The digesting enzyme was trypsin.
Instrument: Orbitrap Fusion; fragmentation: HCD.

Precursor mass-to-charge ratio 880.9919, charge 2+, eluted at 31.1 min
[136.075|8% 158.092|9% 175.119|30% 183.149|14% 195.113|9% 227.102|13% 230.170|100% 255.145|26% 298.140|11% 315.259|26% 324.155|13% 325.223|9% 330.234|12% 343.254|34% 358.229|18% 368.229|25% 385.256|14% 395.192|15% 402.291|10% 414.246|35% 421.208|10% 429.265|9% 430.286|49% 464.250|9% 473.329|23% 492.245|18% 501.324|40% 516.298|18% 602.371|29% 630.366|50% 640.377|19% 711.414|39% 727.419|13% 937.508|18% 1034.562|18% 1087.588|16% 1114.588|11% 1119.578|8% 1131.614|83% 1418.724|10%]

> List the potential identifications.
{"[TMT6plex]-LSAEPPPEAPGTPLR": "99%"}

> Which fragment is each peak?
158.092 -> y1-NH3, 175.119 -> y1, 195.113 -> internal PP, 227.102 -> internal EP, 230.170 -> intact tag, 298.140 -> internal AEP, 315.259 -> a1, 324.155 -> internal EPP, 343.254 -> b1, 368.229 -> y3-NH3, 385.256 -> y3, 395.192 -> internal AEPP, 402.291 -> a2, 421.208 -> internal EPPP, 430.286 -> b2, 473.329 -> a3, 492.245 -> internal PPPEA, 501.324 -> b3, 602.371 -> a4, 630.366 -> b4, 640.377 -> y6, 711.414 -> y7, 727.419 -> b5, 937.508 -> y9, 1034.562 -> y10, 1114.588 -> y11-NH3, 1131.614 -> y11, 1418.724 -> y14

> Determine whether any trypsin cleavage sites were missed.
None present.

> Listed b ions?
b1, b2, b3, b4 and b5.